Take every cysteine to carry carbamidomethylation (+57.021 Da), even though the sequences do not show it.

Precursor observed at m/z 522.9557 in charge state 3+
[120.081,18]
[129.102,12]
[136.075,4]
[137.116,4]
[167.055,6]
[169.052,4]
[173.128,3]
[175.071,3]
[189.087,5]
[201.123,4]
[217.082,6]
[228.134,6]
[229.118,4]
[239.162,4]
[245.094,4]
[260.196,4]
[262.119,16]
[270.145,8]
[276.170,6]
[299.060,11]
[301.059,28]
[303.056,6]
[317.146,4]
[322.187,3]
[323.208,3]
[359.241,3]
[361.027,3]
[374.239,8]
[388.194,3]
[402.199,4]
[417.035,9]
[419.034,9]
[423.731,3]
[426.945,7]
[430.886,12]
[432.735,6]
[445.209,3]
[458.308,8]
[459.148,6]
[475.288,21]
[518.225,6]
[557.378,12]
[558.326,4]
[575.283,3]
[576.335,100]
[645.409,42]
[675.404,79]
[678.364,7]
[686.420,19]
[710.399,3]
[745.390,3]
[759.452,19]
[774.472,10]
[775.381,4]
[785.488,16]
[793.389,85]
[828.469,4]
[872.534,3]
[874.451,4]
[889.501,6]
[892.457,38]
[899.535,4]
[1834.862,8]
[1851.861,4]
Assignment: FKGPFTDVVTTNLK
Estimated confidence: secure, 99%
Molecular formula: C73H115N17O21 | Theoretical neutral mass: 1565.8453 Da | Precursor error: -0.0 ppm | Explained intensity: 58% | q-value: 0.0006 | From protein: Vesicle-associated membrane protein-associated protein A (VAPA, Q9P0L0) | Protein positions: 25-38 | Stretches of unproven order: G3-T6, L13-K14
Peak annotations:
m/z 120.081: imm F
m/z 129.102: y1-H2O+
m/z 173.128: internal VT-CO
m/z 189.087: internal TD-CO
m/z 201.123: internal VT
m/z 217.082: internal TD
m/z 228.134: internal NL
m/z 260.196: y2+
m/z 276.170: b2+
m/z 317.146: internal TTN
m/z 374.239: y3+
m/z 388.194: b7-H2O++
m/z 475.288: y4+
m/z 558.326: y5-H2O+
m/z 576.335: y5+
m/z 675.404: y6+
m/z 678.364: b6+
m/z 710.399: y13++
m/z 774.472: y7+
m/z 775.381: b7-H2O+
m/z 793.389: b7+
m/z 874.451: b8-H2O+
m/z 889.501: y8+
m/z 892.457: b8+

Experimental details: The sample analysed here came from Homo sapiens. Jurkat-PD-1-OST cells mixed with SILAC heavy (Lys8/Arg10) Raji cells plus SEE, lysed in n-dodecyl-β-maltoside, Strep-Tactin affinity purification, trypsin digestion; Orbitrap Fusion Lumos HCD data-dependent acquisition. Recorded for this sample: strain: Jurkat T cells with heavy-labelled Raji B cells; material: PD-1-OST affinity-purified complexes from cell lysate; extract: Strep-Tactin affinity purification. For digestion, trypsin was used. Analysis was carried out on Orbitrap Fusion Lumos. Charge deconvolution was applied to those fragments whose charge was readable.